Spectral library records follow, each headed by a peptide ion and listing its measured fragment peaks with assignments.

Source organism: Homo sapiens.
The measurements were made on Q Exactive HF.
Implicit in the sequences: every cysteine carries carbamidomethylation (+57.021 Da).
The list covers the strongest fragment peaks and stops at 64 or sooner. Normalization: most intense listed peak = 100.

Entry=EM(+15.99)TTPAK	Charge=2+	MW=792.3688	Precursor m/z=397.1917
102.055 ... 5 a1
110.072 ... 11
112.087 ... 9
115.087 ... 5
116.071 ... 5
129.102 ... 89 y1-18
129.108 ... 4
130.086 ... 44 y1-17
147.113 ... 60 y1
158.093 ... 5
167.082 ... 7
169.097 ... 13
175.119 ... 26
185.056 ... 5
185.092 ... 26
187.108 ... 8
195.077 ... 6
198.124 ... 6
200.139 ... 5 y2-18
209.092 ... 6
213.087 ... 11 b2-64
218.150 ... 19 y2
226.119 ... 5
242.623 ... 14
249.091 ... 14 a2
259.074 ... 10 b2-18
272.172 ... 4
277.085 ... 12 b2
282.145 ... 11
296.124 ... 8
297.192 ... 9 y3-18
312.178 ... 8
314.134 ... 11 b3-64
315.203 ... 100 y3
317.198 ... 11
324.119 ... 11
324.652 ... 8
328.666 ... 5
331.537 ... 8
331.870 ... 4
333.659 ... 8
337.208 ... 7
339.190 ... 9
347.181 ... 7
348.200 ... 7
356.187 ... 11
357.206 ... 6
365.192 ... 55 precursor-64^2+
415.183 ... 13 b4-64
416.250 ... 20 y4
425.264 ... 13
443.159 ... 5
461.170 ... 6 b4-18
479.179 ... 4 b4
517.298 ... 28 y5
527.284 ... 5
529.307 ... 4
583.272 ... 7 b6-64
628.329 ... 15
638.312 ... 6
646.340 ... 11
651.358 ... 6
656.326 ... 24
720.373 ... 7
$$$$
Confidence: 98%